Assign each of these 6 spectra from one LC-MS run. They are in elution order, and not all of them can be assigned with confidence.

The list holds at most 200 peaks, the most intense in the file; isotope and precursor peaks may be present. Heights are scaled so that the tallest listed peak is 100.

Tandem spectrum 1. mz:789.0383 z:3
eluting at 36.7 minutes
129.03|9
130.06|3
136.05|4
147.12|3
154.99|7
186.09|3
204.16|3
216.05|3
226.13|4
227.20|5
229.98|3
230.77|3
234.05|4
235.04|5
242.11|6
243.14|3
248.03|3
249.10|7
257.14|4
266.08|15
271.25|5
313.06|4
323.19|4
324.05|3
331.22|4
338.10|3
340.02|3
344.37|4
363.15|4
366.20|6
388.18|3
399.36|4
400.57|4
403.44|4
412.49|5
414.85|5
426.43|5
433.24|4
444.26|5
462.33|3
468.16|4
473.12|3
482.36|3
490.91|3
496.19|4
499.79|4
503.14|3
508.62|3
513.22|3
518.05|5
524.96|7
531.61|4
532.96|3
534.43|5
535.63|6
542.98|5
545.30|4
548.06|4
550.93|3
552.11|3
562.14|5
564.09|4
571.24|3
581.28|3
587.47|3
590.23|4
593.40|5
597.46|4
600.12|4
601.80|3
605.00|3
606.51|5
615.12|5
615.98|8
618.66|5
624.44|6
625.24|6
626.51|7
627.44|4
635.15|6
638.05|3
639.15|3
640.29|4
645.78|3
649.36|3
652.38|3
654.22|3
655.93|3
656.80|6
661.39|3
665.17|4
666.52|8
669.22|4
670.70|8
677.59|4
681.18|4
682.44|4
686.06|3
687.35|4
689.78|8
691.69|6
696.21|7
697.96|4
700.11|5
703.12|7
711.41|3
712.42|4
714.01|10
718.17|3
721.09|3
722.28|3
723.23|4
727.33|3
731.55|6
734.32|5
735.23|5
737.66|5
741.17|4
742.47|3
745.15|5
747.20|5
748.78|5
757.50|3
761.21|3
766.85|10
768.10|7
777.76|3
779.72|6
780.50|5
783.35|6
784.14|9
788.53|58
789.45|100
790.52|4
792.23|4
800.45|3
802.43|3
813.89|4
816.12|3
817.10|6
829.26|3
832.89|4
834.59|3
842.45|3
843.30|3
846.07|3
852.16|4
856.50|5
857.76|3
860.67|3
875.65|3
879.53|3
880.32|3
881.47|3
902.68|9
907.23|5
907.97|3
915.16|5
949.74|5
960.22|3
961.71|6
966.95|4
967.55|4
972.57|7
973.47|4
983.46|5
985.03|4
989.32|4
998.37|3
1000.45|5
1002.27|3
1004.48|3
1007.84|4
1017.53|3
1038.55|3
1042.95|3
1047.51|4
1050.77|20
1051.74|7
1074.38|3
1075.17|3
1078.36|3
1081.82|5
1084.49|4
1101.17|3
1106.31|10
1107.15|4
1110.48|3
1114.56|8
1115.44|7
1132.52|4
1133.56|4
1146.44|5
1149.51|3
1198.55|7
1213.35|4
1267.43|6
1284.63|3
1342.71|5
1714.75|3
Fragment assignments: none made
Assignment: unassigned
Precursor neutral mass: 2364.093 Da

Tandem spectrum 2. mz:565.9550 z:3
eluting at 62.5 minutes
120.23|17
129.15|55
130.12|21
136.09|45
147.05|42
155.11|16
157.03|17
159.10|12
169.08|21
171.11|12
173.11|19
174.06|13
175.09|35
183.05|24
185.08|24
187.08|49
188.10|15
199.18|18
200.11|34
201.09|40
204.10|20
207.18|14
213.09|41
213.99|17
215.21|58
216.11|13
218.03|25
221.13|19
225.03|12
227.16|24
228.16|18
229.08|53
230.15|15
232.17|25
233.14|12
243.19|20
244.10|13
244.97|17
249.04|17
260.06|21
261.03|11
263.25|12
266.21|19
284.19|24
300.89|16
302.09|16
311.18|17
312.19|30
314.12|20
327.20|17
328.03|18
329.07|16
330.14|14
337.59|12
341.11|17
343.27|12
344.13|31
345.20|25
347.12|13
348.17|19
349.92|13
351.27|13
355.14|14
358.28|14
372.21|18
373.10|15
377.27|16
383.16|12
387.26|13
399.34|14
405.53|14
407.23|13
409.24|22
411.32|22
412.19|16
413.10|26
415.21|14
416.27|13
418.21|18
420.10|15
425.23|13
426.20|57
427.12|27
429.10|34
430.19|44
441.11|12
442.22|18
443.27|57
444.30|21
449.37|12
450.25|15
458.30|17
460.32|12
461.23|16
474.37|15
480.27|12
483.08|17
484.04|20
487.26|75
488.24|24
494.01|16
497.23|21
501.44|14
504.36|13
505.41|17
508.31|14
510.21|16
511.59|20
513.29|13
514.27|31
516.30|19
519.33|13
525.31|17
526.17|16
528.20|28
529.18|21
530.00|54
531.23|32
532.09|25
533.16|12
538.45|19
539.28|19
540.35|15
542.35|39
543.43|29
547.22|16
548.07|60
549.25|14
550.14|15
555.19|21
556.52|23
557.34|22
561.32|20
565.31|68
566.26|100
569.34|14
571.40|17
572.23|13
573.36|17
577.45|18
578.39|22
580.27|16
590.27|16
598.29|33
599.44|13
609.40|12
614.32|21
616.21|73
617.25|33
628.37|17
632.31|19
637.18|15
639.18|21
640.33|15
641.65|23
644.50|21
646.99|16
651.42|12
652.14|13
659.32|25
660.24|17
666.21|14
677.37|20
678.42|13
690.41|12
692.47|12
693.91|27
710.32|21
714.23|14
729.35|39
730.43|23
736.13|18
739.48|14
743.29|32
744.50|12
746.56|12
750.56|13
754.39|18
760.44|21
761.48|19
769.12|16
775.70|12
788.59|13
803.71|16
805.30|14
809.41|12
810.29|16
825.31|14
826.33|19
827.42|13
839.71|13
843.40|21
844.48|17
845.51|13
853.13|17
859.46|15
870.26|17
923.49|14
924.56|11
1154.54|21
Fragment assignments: none made
Assignment: no confident match
Precursor neutral mass: 1694.843 Da

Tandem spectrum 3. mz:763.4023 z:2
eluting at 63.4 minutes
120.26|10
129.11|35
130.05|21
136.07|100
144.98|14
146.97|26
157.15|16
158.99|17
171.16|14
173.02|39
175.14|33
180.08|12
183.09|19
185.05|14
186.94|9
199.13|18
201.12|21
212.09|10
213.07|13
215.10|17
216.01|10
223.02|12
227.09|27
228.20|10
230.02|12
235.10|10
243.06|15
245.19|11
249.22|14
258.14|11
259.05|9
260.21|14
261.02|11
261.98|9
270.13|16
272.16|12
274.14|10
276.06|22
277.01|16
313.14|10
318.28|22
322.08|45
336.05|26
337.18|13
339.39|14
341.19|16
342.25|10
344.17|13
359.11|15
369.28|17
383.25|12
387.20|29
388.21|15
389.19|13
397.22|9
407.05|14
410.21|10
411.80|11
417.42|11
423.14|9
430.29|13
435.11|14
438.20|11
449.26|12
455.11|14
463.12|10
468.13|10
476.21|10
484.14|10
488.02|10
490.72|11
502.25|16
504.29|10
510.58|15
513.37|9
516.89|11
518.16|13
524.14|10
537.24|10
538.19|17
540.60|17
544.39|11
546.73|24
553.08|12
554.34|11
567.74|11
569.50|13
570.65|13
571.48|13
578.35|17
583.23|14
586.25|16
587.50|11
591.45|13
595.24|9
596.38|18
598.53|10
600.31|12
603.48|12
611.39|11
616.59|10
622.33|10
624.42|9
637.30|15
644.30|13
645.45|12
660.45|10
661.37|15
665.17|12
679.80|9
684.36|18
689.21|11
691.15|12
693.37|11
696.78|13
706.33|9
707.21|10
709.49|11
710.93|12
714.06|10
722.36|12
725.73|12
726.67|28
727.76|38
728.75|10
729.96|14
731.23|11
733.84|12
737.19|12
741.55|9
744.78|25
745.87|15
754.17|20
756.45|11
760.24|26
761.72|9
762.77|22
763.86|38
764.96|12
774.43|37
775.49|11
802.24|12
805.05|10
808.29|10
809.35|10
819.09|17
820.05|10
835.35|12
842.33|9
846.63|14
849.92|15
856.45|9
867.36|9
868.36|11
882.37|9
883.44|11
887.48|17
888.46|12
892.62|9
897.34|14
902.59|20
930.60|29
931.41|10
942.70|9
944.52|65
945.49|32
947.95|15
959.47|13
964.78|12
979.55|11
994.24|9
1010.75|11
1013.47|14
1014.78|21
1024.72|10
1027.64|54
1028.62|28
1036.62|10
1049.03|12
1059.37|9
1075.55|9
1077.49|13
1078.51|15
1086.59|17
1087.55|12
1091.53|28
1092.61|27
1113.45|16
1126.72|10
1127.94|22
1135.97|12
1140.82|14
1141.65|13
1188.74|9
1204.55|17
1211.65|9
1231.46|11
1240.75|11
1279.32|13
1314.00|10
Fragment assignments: none made
Assignment: no reliable match
Precursor neutral mass: 1524.790 Da

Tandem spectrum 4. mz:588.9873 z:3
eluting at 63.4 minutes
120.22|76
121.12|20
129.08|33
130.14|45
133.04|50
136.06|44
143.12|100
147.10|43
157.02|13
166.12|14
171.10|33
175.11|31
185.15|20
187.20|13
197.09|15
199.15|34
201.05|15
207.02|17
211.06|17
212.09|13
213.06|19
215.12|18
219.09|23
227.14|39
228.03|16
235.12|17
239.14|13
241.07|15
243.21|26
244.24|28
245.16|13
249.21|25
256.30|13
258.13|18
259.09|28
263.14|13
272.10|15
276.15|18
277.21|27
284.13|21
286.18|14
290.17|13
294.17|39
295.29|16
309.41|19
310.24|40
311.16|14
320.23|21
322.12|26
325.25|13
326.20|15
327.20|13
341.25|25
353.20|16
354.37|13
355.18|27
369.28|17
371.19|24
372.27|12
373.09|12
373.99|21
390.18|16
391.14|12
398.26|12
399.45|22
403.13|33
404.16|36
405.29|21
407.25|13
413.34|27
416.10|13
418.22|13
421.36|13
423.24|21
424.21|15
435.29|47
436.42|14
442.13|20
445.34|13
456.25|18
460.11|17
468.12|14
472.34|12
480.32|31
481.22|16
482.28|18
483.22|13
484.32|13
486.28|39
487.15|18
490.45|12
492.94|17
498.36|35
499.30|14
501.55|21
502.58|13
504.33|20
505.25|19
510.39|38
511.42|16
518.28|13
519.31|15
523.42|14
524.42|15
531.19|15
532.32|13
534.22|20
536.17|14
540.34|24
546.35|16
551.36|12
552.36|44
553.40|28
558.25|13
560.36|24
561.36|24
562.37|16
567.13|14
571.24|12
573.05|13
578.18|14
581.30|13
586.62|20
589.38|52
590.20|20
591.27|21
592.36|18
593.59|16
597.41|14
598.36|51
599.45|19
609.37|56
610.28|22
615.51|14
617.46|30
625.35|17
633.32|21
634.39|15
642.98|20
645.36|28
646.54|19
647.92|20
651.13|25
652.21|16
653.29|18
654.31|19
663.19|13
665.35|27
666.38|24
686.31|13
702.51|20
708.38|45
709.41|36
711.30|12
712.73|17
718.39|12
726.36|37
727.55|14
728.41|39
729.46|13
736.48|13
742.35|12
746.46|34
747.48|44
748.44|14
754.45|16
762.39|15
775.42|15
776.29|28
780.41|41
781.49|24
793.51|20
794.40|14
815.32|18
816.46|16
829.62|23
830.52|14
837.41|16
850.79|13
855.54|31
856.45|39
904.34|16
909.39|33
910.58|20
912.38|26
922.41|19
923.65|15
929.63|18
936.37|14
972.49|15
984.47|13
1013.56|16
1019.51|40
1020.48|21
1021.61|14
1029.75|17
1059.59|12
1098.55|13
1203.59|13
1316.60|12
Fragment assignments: 147.10 (y1); 294.17 (y2); 423.24 (y3); 552.36 (y4); 665.35 (y5); 793.51 (y6); 922.41 (y7); 1019.51 (y8); 510.39 (y8²⁺); 762.39 (y12²⁺); 355.18 (b3); 498.36 (b4); 645.36 (b5); 746.46 (b6); 972.49 (b8); 736.48 (b12²⁺); 129.08 (y1-H2O); 480.32 (b4-H2O); 120.22 (immonium F); 499.30 (b4+i); 1020.48 (y8+i)
Assignment: IKIE(+14.02)FTPEQIEEFK [favoured, 65%] or IK(+14.02)IEFTPEQIEEFK [outside chance, 15%]
Same sequence; the site is what is uncertain.
Precursor neutral mass: 1763.940 Da

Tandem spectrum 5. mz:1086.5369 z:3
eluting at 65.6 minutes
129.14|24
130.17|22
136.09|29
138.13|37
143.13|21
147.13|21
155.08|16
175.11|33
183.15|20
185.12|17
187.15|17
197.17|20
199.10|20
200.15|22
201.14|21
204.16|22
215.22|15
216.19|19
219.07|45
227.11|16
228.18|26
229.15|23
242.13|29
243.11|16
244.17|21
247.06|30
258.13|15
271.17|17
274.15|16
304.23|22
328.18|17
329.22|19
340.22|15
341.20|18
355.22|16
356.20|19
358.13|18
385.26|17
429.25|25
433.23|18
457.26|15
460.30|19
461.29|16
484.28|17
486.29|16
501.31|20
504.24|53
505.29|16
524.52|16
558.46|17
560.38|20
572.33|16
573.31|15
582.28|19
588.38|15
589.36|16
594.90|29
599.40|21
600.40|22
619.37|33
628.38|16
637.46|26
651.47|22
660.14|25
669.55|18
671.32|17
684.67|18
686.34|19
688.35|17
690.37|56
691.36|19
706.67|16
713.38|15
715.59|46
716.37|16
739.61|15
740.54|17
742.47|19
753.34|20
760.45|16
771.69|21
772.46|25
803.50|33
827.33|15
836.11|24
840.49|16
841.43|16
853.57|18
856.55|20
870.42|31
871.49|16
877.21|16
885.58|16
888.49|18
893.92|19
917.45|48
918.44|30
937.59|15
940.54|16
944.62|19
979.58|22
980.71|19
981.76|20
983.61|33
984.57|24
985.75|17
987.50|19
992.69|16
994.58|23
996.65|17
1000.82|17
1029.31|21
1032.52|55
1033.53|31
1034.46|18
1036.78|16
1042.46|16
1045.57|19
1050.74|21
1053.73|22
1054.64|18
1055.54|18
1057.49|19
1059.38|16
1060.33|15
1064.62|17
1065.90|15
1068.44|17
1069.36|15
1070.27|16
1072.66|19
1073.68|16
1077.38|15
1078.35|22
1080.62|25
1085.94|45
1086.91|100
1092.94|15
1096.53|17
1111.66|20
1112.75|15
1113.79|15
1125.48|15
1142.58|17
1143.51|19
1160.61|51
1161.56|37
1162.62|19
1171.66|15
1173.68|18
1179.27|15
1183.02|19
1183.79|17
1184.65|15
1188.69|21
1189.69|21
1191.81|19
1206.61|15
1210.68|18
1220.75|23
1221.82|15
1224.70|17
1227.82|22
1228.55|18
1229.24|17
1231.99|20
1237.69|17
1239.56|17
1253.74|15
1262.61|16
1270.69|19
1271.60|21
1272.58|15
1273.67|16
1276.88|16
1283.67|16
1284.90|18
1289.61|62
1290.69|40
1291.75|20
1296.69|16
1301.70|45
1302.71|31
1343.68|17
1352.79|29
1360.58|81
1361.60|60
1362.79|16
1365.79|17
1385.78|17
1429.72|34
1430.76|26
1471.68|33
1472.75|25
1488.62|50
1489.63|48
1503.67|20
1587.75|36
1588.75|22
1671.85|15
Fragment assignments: 175.11 (y1); 304.23 (y2); 433.23 (y3); 504.24 (y4); 619.37 (y5); 690.37 (y6); 803.50 (y7); 917.45 (y8); 1032.52 (y9); 1160.61 (y10); 1289.61 (y11); 1360.58 (y12); 1488.62 (y13); 1587.75 (y14); 247.06 (b2); 560.38 (b5); 688.35 (b6); 1188.69 (b10); 594.90 (b10²⁺); 1301.70 (b11); 651.47 (b11²⁺); 1429.72 (b12); 715.59 (b12²⁺); 836.11 (b14²⁺); 885.58 (b15²⁺); 1284.90 (b22²⁺); 486.29 (y4-H2O); 1143.51 (y10-NH3); 1271.60 (y11-H2O); 429.25 (b4-H2O); 671.32 (b6-NH3); 1283.67 (b11-H2O); 219.07 (a2); 1080.62 (prec-H2O³⁺); 505.29 (y4+i); 691.36 (y6+i); 918.44 (y8+i); 1033.53 (y9+i); 1161.56 (y10+i); 1290.69 (y11+i); 1302.71 (b11+i); 1361.60 (y12+i); 1430.76 (b12+i); 1489.63 (y13+i); 1588.75 (y14+i)
Assignment: M(+15.99)VSLLQEK(+14.02)NDLQLQVQAEQDNLADAEER [favoured, 65%] or M(+15.99)VSLLQEKND(+14.02)LQLQVQAEQDNLADAEER [outside chance, 15%] or M(+15.99)VSLLQE(+14.02)KNDLQLQVQAEQDNLADAEER [outside chance, 5%]
Same sequence; the site is what is uncertain.
Precursor neutral mass: 3256.589 Da

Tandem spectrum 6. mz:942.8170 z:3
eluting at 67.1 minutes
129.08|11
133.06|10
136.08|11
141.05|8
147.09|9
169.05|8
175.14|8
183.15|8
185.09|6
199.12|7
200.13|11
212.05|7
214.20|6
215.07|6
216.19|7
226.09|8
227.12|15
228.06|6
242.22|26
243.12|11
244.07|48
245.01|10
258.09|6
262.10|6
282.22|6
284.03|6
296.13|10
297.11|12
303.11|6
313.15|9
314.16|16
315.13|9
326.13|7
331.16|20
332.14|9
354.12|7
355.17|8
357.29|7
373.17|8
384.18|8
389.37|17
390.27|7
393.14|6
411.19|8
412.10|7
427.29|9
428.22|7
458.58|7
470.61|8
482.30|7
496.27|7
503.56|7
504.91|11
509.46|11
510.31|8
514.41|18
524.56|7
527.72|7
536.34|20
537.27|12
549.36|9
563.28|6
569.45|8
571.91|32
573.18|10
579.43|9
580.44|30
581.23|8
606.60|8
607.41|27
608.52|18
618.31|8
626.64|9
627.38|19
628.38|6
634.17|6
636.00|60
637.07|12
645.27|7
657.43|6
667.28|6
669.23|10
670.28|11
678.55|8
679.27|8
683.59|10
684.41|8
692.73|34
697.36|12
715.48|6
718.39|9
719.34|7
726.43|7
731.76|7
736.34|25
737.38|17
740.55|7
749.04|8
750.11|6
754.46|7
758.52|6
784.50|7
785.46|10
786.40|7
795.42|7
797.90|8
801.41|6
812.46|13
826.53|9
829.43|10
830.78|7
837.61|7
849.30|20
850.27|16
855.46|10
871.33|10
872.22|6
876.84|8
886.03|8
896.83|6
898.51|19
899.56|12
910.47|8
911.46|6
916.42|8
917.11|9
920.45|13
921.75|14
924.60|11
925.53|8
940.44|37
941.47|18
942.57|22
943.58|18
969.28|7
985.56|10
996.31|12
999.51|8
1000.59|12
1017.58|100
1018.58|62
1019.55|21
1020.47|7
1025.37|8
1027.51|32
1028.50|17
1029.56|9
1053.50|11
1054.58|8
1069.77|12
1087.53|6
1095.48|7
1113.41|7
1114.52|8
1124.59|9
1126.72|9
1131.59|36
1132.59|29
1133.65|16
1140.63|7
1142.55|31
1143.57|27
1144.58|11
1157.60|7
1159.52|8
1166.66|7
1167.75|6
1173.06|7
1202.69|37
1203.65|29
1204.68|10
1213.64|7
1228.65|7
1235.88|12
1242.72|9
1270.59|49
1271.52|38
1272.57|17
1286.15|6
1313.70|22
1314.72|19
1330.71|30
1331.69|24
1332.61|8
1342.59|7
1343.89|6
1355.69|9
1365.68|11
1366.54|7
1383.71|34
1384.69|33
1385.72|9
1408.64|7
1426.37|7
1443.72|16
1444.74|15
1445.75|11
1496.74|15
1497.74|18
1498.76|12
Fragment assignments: 147.09 (y1); 389.37 (y4); 536.34 (y5); 607.41 (y6); 736.34 (y7); 920.45 (y9); 1017.58 (y10); 509.46 (y10²⁺); 1131.59 (y11); 1202.69 (y12); 1330.71 (y13); 1443.72 (y14); 244.07 (b2); 331.16 (b3); 627.38 (b6); 785.46 (b8); 898.51 (b9); 1027.51 (b10); 514.41 (b10²⁺); 1142.55 (b11); 571.91 (b11²⁺); 1270.59 (b12); 636.00 (b12²⁺); 1383.71 (b13); 692.73 (b13²⁺); 1496.74 (b14); 749.04 (b14²⁺); 129.08 (y1-H2O); 200.13 (y2-H2O); 718.39 (y7-H2O); 226.09 (b2-H2O); 227.12 (b2-NH3); 313.15 (b3-H2O); 411.19 (b4-NH3); 667.28 (b7-NH3); 1124.59 (b11-H2O); 1365.68 (b13-H2O); 216.19 (a2); 303.11 (a3); 628.38 (b6+i); 786.40 (b8+i); 899.56 (b9+i); 1018.58 (y10+i); 1028.50 (b10+i); 1132.59 (y11+i); 1143.57 (b11+i); 1203.65 (y12+i); 1271.52 (b12+i); 1331.69 (y13+i); 1366.54 (b13-H2O+i); 1384.69 (b13+i); 1444.74 (y14+i)
Assignment: DQSPGK(+14.02)GTLEDQIIQANPALEAFGNAK [favoured, 80%]
Precursor neutral mass: 2825.429 Da

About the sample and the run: Sample: Homo sapiens. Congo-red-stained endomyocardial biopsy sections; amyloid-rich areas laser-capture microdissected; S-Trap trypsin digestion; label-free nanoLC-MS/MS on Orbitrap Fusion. Sample conditions: material: endomyocardial biopsy, amyloid-rich microdissected area; clinical group: cardiac amyloidosis; extract: S-Trap tryptic digest. Protease: trypsin. Spectra were recorded on Orbitrap Fusion using HCD fragmentation. Fragment tolerance: 0.5 m/z.